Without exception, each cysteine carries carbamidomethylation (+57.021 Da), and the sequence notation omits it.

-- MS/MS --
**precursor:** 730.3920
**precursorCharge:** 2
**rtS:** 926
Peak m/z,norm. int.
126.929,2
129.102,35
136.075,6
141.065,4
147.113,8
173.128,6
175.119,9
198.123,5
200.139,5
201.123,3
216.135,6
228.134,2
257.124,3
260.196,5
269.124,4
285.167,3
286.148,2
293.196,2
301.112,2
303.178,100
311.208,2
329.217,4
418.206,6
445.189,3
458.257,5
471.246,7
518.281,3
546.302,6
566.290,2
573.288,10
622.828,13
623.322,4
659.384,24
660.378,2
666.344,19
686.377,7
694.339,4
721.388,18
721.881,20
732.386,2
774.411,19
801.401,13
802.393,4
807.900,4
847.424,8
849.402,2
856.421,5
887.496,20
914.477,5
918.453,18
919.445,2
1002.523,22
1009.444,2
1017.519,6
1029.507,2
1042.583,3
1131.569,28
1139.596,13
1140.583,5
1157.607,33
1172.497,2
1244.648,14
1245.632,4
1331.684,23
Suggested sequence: KSIEDIDLKDQR (firm)
Formula: C61H106N18O23
Theoretical neutral mass: 1458.7678 Da
Precursor error: +1.1 ppm
Share of listed intensity explained: 76%
Cleavages seen: 11 of 11
Neutral mass: 1458.769 Da
Residues the ladder does not order: none
Peak labels: [(303.178, "y2"), (1157.607, "b10"), (1131.569, "y9"), (659.384, "y5"), (1331.684, "y11"), (1002.523, "y8"), (721.881, "parent-NH3 2+"), (887.496, "y7"), (666.344, "y11 2+"), (774.411, "y6"), (721.388, "parent-H2O 2+"), (1244.648, "y10"), (1139.596, "b10-H2O"), (801.401, "b7"), (622.828, "y10 2+"), (573.288, "b5"), (175.119, "y1"), (686.377, "b6"), (471.246, "int IEDI"), (216.135, "b2"), (418.206, "y3"), (173.128, "int SI-CO"), (546.302, "y4"), (458.257, "b4"), (198.123, "b2-H2O"), (914.477, "b8"), (1140.583, "b10-NH3"), (329.217, "b3"), (201.123, "int SI"), (285.167, "y2-H2O"), (1042.583, "b9"), (286.148, "y2-NH3"), (311.208, "b3-H2O"), (566.290, "y9 2+")]

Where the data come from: The protein sample was treated with trypsin for digestion. The peptide ions were fragmented by HCD.